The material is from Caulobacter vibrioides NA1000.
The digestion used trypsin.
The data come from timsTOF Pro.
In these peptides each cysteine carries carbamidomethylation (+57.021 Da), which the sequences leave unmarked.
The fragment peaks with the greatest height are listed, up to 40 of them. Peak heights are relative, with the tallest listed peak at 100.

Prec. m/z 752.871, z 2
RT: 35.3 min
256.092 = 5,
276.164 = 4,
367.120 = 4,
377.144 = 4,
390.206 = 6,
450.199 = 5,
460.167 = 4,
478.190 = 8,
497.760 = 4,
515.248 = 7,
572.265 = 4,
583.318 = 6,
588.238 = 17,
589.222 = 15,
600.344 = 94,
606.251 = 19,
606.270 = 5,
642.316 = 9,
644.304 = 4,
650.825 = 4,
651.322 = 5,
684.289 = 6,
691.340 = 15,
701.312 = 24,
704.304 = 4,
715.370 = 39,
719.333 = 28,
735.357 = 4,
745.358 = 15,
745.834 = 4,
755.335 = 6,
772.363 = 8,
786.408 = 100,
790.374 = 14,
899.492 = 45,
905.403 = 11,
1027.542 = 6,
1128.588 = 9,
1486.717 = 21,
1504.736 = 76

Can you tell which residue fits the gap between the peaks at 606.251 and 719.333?
For a gap of 113.082, the match is leucine or isoleucine (L/I), with residue mass 113.084.

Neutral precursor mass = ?
1503.727 Da. Working: subtract the proton mass 1.00728 from the m/z, then multiply by 2.

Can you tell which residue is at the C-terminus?
Arginine, written R.

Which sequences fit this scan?
GFGDTQIADPLNTR, very strong, 99%

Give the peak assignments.
y2 at 276.164, b4 at 377.144, y3 at 390.206, a5 at 450.199, b5 at 478.190, y5-NH3 at 583.318, b6-H2O at 588.238, b6-NH3 at 589.222, y5 at 600.344, b6 at 606.251, y12-NH3(2+) at 642.316, y12(2+) at 650.825, y12(2+) 13C at 651.322, a7 at 691.340, b7-H2O at 701.312, y6 at 715.370, b7 at 719.333, b8-H2O at 772.363, y7 at 786.408, b8 at 790.374, y8 at 899.492, b9 at 905.403, y9 at 1027.542, y10 at 1128.588, precursor at 1504.736

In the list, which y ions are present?
y2, y3, y5, y6, y7, y8, y9, y10 and y12.

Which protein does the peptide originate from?
TonB dependent receptor (CCNA_03615, A0A0H3CDK2), residues 134 to 147.

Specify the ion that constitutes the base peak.
The ion at m/z 786.408 is y7, corresponding to the last 7 residues (ADPLNTR), charge 1+.

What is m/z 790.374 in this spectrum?
What appears at m/z 790.374 is b8, namely the first 8 residues (GFGDTQIA), charge 1+.